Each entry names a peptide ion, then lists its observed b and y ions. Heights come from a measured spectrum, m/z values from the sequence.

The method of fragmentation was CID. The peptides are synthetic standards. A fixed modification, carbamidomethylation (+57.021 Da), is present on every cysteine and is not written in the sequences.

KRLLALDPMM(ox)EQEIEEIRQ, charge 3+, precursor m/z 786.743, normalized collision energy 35
285.203 10 b2
303.178 120 y2
337.677 10 y5^2
398.287 10 b3
405.763 70 b7^2
416.262 130 y3
454.290 30 b8^2
458.740 30 y7^2
511.371 40 b4
519.810 50 b9^2
545.304 150 y4
582.409 30 b5
587.291 40 y9^2
593.328 80 b10^2
657.849 210 b11^2
660.809 80 y10^2
674.347 270 y5
695.493 170 b6
721.878 150 b12^2
726.329 30 y11^2
774.855 939 y12^2
810.520 999 b7
832.369 50 y13^2
842.942 220 b14^2
888.911 30 y14^2
907.572 170 b8
916.473 190 y7
924.429 40 y15^2
971.984 280 b16^2
980.971 20 y16^2
1028.526 270 b17^2
1037.513 20 y17^2
1038.613 60 b9
1044.532 80 y8
1106.577 260 b18^2
1115.564 180 y18^2
1173.575 80 y9
1185.648 40 b10
1314.691 50 b11
1320.610 30 y10
1548.703 20 y12

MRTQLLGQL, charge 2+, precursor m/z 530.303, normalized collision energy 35
260.160 50 y2
288.149 70 b2
317.182 240 y3
372.215 40 b6^2
389.197 10 b3
400.726 60 b7^2
430.266 190 y4
464.782 999 y8^2
517.255 80 b4
543.350 50 y5
630.339 310 b5
671.409 10 y6
743.423 739 b6
772.456 70 y7
800.445 130 b7
928.557 100 y8

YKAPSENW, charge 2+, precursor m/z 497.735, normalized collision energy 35
205.097 140 y1
292.166 599 b2
319.140 130 y2
363.203 180 b3
395.690 40 b7^2
448.183 20 y3
460.255 50 b4
535.215 60 y4
547.287 20 b5
632.267 320 y5
676.330 160 b6
703.305 999 y6
790.373 300 b7
831.400 40 y7

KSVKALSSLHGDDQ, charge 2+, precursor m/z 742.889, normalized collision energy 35
262.103 30 y2
315.203 20 b3
386.167 20 y7^2
434.152 40 y4
443.298 70 b4
514.335 20 b5
526.317 60 b10^2
554.827 30 b11^2
571.211 200 y5
585.791 20 y11^2
612.341 210 b12^2
627.419 100 b6
635.325 30 y12^2
669.854 999 b13^2
678.841 200 y13^2
684.295 60 y6
714.451 80 b7
771.327 70 y7
801.483 30 b8
858.359 200 y8
914.567 160 b9
971.443 130 y9
1042.480 200 y10
1051.626 190 b10
1108.647 20 b11
1170.575 50 y11
1223.674 40 b12
1269.643 30 y12
1338.701 30 b13
1356.675 40 y13

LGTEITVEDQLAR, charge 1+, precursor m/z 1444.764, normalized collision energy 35
487.299 999 y4
602.326 430 y5
615.335 20 b6
714.403 40 b7
731.368 50 y6
830.437 40 y7
931.484 140 y8
958.473 40 b9
1044.568 919 y9
1086.531 80 b10
1173.611 60 y10
1199.615 40 b11
1270.652 50 b12
1274.659 170 y11
1331.680 110 y12

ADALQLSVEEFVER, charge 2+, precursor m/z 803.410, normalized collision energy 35
258.108 40 b3
304.162 80 y2
371.193 80 b4
403.230 110 y3
454.230 10 y7^2
497.746 10 y8^2
499.251 110 b5
550.298 230 y4
612.335 320 b6
618.317 40 y10^2
674.859 70 y11^2
679.341 220 y5
699.367 110 b7
710.378 40 y12^2
808.384 80 y6
907.452 300 y7
927.478 90 b9
994.484 999 y8
1056.521 100 b10
1107.568 539 y9
1203.589 90 b11
1235.627 260 y10
1302.658 90 b12
1348.711 10 y11
1431.700 50 b13

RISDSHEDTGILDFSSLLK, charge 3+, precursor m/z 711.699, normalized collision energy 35
270.192 22 b2
348.675 133 b6^2
357.224 44 b3
373.281 44 y3
413.196 222 b7^2
460.313 67 y4
470.710 355 b8^2
472.251 644 b4
518.308 67 y9^2
521.233 222 b9^2
547.345 155 y5
549.744 733 b10^2
559.283 111 b5
597.342 178 y11^2
606.286 644 b11^2
662.828 400 b12^2
694.413 999 y6
696.342 266 b6
720.342 133 b13^2
787.907 133 y14^2
793.876 133 b14^2
809.440 555 y7
825.385 89 b7
831.423 466 y15^2
837.392 111 b15^2
880.908 67 b16^2
888.936 22 y16^2
922.524 866 y8
937.450 155 b17^2
940.412 111 b8
988.994 22 y18^2
993.992 67 b18^2
1035.609 133 y9
1041.460 44 b9
1092.630 244 y10
1098.481 89 b10
1193.678 178 y11
1308.705 111 y12
1437.747 44 y13

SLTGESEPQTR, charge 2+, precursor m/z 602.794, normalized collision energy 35
175.119 10 y1
201.123 50 b2
276.167 40 y2
302.171 70 b3
359.193 20 b4
404.225 20 y3
423.701 20 y7^2
452.212 50 y8^2
488.235 140 b5
501.278 909 y4
502.736 999 y9^2
559.278 30 y10^2
575.267 80 b6
630.321 240 y5
704.310 250 b7
717.353 569 y6
801.362 10 b8
846.395 110 y7
903.417 320 y8
929.421 60 b9
1004.464 220 y9
1030.469 40 b10

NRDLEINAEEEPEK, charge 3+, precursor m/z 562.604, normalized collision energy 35
276.155 10 y2
314.656 70 b5^2
316.150 20 y5^2
371.198 230 b6^2
373.208 230 y3
380.672 70 y6^2
386.178 20 b3
416.190 220 y7^2
428.220 410 b7^2
463.738 999 b8^2
473.212 659 y8^2
499.262 90 b4
502.251 300 y4
528.259 500 b9^2
529.754 400 y9^2
592.781 270 b10^2
594.275 50 y10^2
628.305 539 b5
631.293 689 y5
657.302 300 b11^2
741.389 430 b6
760.336 859 y6
770.350 250 b13^2
786.381 10 y13^2
831.373 440 y7
855.432 150 b7
926.469 60 b8
945.416 220 y8
1055.512 10 b9

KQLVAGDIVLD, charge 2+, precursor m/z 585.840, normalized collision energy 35
247.129 310 y2
346.197 60 y3
370.245 40 b3
413.245 40 b8^2
459.281 30 y4
462.779 320 b9^2
469.313 380 b4
519.321 939 b10^2
540.350 120 b5
574.308 30 y5
597.372 20 b6
631.330 50 y6
702.367 180 y7
712.399 50 b7
801.435 40 y8
825.483 250 b8
914.519 10 y9
924.551 999 b9
1037.635 20 b10

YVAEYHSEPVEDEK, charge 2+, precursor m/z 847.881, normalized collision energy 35
263.139 30 b2
276.155 110 y2
334.176 30 b3
391.182 80 y3
423.198 20 y7^2
463.219 130 b4
490.211 70 b8^2
520.225 110 y4
535.243 170 y9^2
538.738 10 b9^2
588.272 20 b10^2
616.775 220 y10^2
626.282 70 b5
652.793 100 b11^2
681.296 200 y11^2
716.346 999 y6
716.815 829 y12^2
763.341 390 b6
766.349 140 y13^2
774.828 80 b13^2
932.421 669 y8
979.416 440 b8
1069.480 599 y9
1175.537 130 b10
1232.543 460 y10
1304.579 120 b11
1361.586 40 y11
1419.606 330 b12
1432.623 150 y12
1531.691 10 y13
1548.649 30 b13

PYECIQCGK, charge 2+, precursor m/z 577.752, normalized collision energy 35
204.134 30 y2
261.123 230 b2
303.157 10 y5^2
364.165 190 y3
383.173 20 y6^2
390.166 190 b3
492.223 210 y4
529.226 150 y8^2
550.197 270 b4
605.308 160 y5
663.281 140 b5
765.338 529 y6
791.339 110 b6
894.381 999 y7
951.370 50 b7
1008.391 50 b8
1057.444 220 y8